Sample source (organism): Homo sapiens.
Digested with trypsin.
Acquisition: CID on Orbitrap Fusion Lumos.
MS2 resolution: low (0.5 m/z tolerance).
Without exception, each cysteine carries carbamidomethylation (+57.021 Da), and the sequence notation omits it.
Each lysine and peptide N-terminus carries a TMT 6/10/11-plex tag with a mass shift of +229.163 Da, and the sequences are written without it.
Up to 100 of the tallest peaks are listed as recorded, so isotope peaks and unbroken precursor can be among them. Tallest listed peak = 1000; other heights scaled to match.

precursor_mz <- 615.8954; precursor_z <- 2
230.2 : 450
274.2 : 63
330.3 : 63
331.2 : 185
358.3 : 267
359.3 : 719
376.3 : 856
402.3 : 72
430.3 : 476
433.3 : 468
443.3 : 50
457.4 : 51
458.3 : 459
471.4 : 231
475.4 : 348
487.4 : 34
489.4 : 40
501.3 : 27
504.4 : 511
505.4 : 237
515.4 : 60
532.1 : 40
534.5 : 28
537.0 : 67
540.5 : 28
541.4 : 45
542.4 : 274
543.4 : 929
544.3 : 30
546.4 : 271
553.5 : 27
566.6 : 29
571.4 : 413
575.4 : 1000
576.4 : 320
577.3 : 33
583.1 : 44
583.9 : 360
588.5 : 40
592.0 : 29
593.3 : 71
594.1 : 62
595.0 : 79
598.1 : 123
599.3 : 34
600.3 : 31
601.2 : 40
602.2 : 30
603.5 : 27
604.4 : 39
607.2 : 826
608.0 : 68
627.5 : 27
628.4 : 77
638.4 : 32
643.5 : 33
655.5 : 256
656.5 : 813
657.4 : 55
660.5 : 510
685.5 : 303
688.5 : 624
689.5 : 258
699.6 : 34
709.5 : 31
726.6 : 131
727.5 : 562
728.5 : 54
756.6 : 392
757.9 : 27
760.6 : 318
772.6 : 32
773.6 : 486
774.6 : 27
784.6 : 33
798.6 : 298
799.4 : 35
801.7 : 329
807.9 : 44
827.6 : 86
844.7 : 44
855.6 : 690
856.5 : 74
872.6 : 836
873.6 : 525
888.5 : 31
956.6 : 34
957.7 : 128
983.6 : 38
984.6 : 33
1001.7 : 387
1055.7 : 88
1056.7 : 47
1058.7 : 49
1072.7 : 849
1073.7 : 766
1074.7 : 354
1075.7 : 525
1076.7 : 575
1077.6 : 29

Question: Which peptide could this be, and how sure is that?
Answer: EALIAAGK
Probability correct: 0.99

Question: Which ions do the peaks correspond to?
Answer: 331.2 [a1] | 358.3 [y1-H2O] | 359.3 [b1] | 376.3 [y1] | 402.3 [a2] | 430.3 [b2] | 433.3 [y2] | 487.4 [y3-NH3] | 504.4 [y3] | 515.4 [a3] | 543.4 [b3] | 544.3 [b3 iso1] | 575.4 [y4] | 576.4 [y4 iso1] | 607.2 [prec-H2O^2] | 638.4 [b4-H2O] | 656.5 [b4] | 657.4 [b4 iso1] | 688.5 [y5] | 689.5 [y5 iso1] | 709.5 [b5-H2O] | 727.5 [b5] | 728.5 [b5 iso1] | 784.6 [y6-NH3] | 798.6 [b6] | 799.4 [b6 iso1] | 801.7 [y6] | 827.6 [a7] | 855.6 [b7] | 856.5 [b7 iso1] | 872.6 [y7] | 873.6 [y7 iso1]

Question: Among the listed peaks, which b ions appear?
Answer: b1, b2, b3, b4, b5, b6 and b7.

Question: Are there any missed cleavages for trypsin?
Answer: No, none.